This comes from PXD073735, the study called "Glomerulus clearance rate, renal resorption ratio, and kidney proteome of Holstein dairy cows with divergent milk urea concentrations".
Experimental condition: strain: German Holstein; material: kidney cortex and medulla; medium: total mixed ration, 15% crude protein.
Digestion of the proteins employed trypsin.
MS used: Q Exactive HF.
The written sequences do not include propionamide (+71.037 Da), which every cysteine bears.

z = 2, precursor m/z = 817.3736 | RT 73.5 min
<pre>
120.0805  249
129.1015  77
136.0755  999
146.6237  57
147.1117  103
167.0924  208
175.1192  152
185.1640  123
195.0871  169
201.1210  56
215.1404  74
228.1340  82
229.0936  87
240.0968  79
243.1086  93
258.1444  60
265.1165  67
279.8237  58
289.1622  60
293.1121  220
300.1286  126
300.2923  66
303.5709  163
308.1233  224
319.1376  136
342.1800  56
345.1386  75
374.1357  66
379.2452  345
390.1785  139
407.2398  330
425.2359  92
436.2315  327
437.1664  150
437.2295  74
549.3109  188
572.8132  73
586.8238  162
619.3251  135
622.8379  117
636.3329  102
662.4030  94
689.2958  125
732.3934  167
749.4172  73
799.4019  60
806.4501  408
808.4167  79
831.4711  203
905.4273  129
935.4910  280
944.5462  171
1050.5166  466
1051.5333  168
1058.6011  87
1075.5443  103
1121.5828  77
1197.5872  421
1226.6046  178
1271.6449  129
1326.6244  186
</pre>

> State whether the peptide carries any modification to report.
No modifications to list.

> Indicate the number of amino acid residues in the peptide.
14 residues.

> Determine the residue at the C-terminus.
R (arginine).

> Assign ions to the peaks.
y1 at 175.1192, y2 at 289.1622, y3 at 436.2315, y4 at 549.3109, y5 at 662.4030, y6 at 749.4172, y7 at 806.4501, y8 at 935.4910, y9 at 1050.5166, y10 at 1197.5872, y11 at 1326.6244, b3 at 308.1233, b4 at 437.1664, y6-NH3 at 732.3934, int(SI) at 201.1210, int(GSI) at 258.1444, int(YE-CO) at 265.1165, int(YE) at 293.1121, Imm-F at 120.0805, Imm-Y at 136.0755

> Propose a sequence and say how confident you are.
1. SGYEFDEGSIIFNR 99%

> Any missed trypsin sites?
Zero.

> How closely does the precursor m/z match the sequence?
The m/z should be 817.3783 in theory, so the error is -5.7 ppm.

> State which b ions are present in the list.
b3 and b4.